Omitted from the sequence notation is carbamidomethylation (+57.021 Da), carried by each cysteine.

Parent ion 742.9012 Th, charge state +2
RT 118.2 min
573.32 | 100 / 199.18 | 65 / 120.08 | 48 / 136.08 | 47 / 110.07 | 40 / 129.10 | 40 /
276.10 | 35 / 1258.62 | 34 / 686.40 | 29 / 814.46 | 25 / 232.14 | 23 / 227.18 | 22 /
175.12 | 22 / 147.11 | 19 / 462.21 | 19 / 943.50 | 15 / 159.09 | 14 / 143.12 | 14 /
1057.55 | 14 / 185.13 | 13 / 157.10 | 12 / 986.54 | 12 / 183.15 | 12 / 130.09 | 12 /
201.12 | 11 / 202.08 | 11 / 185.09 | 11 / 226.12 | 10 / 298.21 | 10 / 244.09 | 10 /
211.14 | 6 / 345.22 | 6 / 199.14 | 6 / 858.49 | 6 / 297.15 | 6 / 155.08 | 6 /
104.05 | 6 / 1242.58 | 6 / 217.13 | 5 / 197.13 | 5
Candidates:
1) LISNNEQLPMLGR | very strong, 99%
Modified residues: none | Mass error: +4.1 ppm | Explained intensity: 51% | Bond coverage: 9 of 12 | Neutral mass: 1483.788 Da
Fragment ions:
573.32 | 100 "y5" / 199.18 | 65 "a2" / 120.08 | 48 "n/a" / 136.08 | 47 "n/a" / 110.07 | 40 "n/a" / 129.10 | 40 "n/a" /
276.10 | 35 "n/a" / 1258.62 | 34 "y11" / 686.40 | 29 "y6" / 814.46 | 25 "y7" / 232.14 | 23 "y2" / 227.18 | 22 "b2" /
175.12 | 22 "y1" / 147.11 | 19 "n/a" / 462.21 | 19 "n/a" / 943.50 | 15 "y8" / 159.09 | 14 "n/a" / 143.12 | 14 "n/a" /
1057.55 | 14 "y9" / 185.13 | 13 "n/a" / 157.10 | 12 "n/a" / 986.54 | 12 "n/a" / 183.15 | 12 "internal-LP-CO" / 130.09 | 12 "n/a" /
201.12 | 11 "internal-IS" / 202.08 | 11 "internal-SN" / 185.09 | 11 "n/a" / 226.12 | 10 "n/a" / 298.21 | 10 "n/a" / 244.09 | 10 "internal-NE" /
211.14 | 6 "internal-LP" / 345.22 | 6 "y3" / 199.14 | 6 "n/a" / 858.49 | 6 "n/a" / 297.15 | 6 "n/a" / 155.08 | 6 "n/a" /
104.05 | 6 "Imm-M" / 1242.58 | 6 "n/a" / 217.13 | 5 "n/a" / 197.13 | 5 "n/a"

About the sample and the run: Sample from Homo sapiens. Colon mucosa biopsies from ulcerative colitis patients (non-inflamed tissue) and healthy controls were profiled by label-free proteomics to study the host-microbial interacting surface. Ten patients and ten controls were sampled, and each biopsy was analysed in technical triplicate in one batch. How were the ions fragmented? By HCD.